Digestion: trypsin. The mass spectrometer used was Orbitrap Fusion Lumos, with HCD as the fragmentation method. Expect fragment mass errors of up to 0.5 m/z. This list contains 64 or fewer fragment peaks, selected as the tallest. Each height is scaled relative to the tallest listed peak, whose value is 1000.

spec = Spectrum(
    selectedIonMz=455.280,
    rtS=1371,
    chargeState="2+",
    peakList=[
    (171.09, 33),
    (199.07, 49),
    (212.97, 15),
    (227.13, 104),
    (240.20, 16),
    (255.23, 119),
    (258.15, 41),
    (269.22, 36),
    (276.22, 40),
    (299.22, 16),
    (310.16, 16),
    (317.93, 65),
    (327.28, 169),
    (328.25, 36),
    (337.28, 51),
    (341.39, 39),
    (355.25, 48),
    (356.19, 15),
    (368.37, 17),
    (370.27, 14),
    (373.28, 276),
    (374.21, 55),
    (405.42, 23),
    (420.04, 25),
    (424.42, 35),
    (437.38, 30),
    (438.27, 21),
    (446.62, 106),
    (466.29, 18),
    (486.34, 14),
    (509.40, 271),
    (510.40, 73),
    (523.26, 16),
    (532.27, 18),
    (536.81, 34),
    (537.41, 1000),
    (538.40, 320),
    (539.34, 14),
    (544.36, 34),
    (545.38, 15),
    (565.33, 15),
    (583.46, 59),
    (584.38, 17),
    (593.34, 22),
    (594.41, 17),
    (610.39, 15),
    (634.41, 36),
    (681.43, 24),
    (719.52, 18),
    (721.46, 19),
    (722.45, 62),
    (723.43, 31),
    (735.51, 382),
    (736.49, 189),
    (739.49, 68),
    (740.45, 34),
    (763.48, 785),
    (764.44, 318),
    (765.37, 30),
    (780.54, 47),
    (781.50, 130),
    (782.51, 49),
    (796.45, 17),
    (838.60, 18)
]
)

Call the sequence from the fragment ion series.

At charge 2+, a precursor m/z of 455.280 gives a neutral mass of 908.545 Da.

Beginning at water plus a proton (19.018), read the y ions from the C-terminus:
y2 276.22: +257.20 = a gap that could be A + W, or E + K/Q, or R + T
y3 373.28: +97.06 = P
y5 583.46: +210.18 = a gap that could be L/I + P
y6 739.49: +156.03 = R
End of the y ladder to MH+: 170.06 = a gap that could be A + V, or G + L/I

b ladder, read from the N-terminal end, beginning with a proton (1.007):
b2 171.09: +170.08 = a gap that could be A + V, or G + L/I
b3 327.28: +156.19 = R
b4 424.42: +97.14 = P
b5 537.41: +112.99 = L/I
b6 634.41: +97.00 = P
b7 763.48: +129.07 = E
Last b -> MH+ - H2O (whole peptide): 128.06 = K/Q

Together the steps give [gap 170.08]RPLPE(K/Q), with each open stretch written as its mass. Mass does not tell L from I, so L stands for either.

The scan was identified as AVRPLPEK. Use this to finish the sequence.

170.08 = AV (calculated 170.106)
Its calculated mass is 908.544 Da, and the precursor gives 908.545.

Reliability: 99%
Assigned peaks: 537.41 (b5) | 763.48 (b7) | 735.51 (a7) | 538.40 (b5 isotope) | 764.44 (b7 isotope) | 373.28 (y3) | 509.40 (a5) | 327.28 (b3) | 446.62 (p-H2O++) | 739.49 (y6) | 722.45 (y6-NH3) | 583.46 (y5) | 374.21 (y3 isotope) | 355.25 (y3-H2O) | 258.15 (y2-H2O) | 276.22 (y2) | 634.41 (b6) | 424.42 (b4) | 740.45 (y6 isotope) | 171.09 (b2) | 723.43 (y6-NH3 isotope) | 584.38 (y5 isotope)